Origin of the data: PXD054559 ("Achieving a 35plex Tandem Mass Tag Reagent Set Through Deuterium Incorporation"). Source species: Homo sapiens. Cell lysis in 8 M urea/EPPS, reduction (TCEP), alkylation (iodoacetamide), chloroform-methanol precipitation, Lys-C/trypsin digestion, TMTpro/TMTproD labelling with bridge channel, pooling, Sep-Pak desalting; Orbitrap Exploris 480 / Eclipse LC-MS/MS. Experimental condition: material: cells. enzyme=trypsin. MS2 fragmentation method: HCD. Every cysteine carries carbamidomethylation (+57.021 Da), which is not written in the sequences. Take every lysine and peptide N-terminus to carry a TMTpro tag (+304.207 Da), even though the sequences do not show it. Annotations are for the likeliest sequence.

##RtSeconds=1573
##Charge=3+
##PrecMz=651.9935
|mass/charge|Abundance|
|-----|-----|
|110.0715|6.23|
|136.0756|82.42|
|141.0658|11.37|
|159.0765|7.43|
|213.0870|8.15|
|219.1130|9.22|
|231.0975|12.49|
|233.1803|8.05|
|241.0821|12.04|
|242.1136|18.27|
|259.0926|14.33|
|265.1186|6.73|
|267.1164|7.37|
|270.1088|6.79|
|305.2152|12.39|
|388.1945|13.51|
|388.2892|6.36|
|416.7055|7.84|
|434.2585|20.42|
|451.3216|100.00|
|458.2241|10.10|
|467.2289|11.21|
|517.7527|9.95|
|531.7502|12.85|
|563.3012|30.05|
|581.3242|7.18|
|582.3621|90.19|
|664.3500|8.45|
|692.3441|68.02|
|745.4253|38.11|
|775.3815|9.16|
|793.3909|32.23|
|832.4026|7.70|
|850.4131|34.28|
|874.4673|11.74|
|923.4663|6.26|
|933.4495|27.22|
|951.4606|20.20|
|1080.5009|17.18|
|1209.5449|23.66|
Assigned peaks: 451.3216 y1 +K | 582.3621 y2 +M | 745.4253 y3 +Y | 874.4673 y4 +E | 434.2585 b1 +E | 563.3012 b2 +E | 692.3441 b3 +E | 793.3909 b4 +T | 850.4131 b5 +G | 951.4606 b6 +T | 1080.5009 b7 +E | 1209.5449 b8 +E | 775.3815 b4-H2O | 832.4026 b5-H2O | 933.4495 b6-H2O | 664.3500 a3 | 923.4663 a6 | 141.0658 int. TG-H2O | 159.0765 int. TG | 213.0870 int. ET-H2O | 231.0975 int. ET | 241.0821 int. EE-H2O | 259.0926 int. EE | 136.0756 imm. Y | 305.2152 whole tag
Hits: {"EEETGTEEYMK": "99%"}
Modified residues: only the fixed ones | Molecular formula: C71[13C]14H134N14[15N]4O31S | Mass error: +2.7 ppm | Bond coverage: 10 of 10 | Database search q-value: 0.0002 | Protein: Insulin receptor substrate 1 (IRS1, P35568) | Residues: 933-943 | Organism: Homo sapiens | Measured neutral mass: 1952.959 Da